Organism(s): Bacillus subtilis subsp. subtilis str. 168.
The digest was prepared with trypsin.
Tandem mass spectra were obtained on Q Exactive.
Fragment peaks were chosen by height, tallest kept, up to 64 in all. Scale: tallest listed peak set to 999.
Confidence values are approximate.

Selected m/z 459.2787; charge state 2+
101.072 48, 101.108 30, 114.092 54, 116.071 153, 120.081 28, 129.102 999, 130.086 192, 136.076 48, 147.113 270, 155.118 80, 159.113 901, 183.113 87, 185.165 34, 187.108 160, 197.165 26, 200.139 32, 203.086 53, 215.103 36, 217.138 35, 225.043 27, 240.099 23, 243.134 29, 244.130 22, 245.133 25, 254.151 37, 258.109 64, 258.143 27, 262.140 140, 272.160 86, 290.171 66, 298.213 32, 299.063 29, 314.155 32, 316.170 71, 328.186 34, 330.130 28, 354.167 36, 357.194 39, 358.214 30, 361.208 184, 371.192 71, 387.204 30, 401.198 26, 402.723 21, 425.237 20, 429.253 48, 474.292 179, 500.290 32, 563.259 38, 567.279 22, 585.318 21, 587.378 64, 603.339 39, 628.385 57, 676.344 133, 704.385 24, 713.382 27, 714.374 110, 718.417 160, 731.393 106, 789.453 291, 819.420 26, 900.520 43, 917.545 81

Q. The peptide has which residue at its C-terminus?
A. Lysine, symbol K.

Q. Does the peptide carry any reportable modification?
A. Yes, the peptide has methylation on E7.

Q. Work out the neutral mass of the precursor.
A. Neutral mass: 916.543 Da; formula: (m/z − 1.00728) × 2.

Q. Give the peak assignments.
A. 147.113 (y1), 290.171 (y2), 361.208 (y3), 474.292 (y4), 587.378 (y5), 718.417 (y6), 789.453 (y7), 200.139 (b2), 628.385 (b6), 129.102 (y1-H2O), 130.086 (y1-NH3), 272.160 (y2-H2O), 183.113 (b2-NH3), 314.155 (b3-NH3), 101.108 (a1), 917.545 (precursor), 298.213 (internal ILA), 316.170 (internal AMI), 328.186 (internal LAE[Methyl]), 358.214 (internal MIL), 429.253 (internal AMIL)

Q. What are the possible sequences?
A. {"KAMILAE[Methyl]K": "90%"}

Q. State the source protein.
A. Protein YloV (yloV, O34751), residues 143 to 150.

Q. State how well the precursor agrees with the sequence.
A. The m/z should be 459.2781 in theory, so the error is +1.4 ppm.

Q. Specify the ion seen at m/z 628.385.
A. The ion at m/z 628.385 is b6, corresponding to the first 6 residues (KAMILA), charge 1+.